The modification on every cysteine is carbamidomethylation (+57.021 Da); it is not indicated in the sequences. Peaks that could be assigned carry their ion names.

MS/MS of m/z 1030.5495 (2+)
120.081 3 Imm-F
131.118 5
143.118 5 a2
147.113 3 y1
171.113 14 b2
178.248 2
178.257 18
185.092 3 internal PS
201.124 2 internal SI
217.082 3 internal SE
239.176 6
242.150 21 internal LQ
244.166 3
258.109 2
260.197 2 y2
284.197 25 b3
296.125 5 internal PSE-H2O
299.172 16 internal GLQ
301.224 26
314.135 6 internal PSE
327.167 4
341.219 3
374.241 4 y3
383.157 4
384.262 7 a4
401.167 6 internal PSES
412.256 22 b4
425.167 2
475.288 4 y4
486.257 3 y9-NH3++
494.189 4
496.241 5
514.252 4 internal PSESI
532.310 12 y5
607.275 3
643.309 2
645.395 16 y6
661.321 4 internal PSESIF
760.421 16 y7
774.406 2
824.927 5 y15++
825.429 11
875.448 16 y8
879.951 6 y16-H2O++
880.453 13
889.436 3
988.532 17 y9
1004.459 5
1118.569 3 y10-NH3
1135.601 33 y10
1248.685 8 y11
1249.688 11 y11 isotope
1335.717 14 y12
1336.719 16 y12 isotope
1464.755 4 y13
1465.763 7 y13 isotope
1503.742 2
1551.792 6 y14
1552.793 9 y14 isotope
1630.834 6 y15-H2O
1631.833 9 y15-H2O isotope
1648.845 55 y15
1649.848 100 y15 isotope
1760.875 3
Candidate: LGLQPSESIFLDDLGTNLK [0.99]
Modifications: none
Theoretical neutral mass: 2059.0837 Da
Precursor mass error: +0.3 ppm
Intensity explained: 81%
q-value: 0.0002
Species: Homo sapiens
Cleavage: one end was not made by the enzyme
Order not shown by the fragments: L1-G2

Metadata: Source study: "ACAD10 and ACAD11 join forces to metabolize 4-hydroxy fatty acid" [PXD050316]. organism=Homo sapiens. The study examines how ACAD10 and ACAD11 metabolize 4-hydroxy fatty acids and how ACAD10 is internally cleaved during maturation. This dataset contains proteomic analysis of HA-tagged ACAD10 pulled down from HepG2 cells, used to map the internal cleavage site of ACAD10 by searching with trypsin or GluC (semi-specific) digestion settings. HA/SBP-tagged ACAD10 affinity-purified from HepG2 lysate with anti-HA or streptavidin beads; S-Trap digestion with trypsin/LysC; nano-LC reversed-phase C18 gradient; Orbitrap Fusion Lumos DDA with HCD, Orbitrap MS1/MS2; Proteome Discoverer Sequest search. Sample details: material: cell lysate affinity pull-down; extract: anti-HA pull-down. Proteins were cut into peptides with trypsin. Spectra from Orbitrap Fusion Lumos, fragmentation method HCD.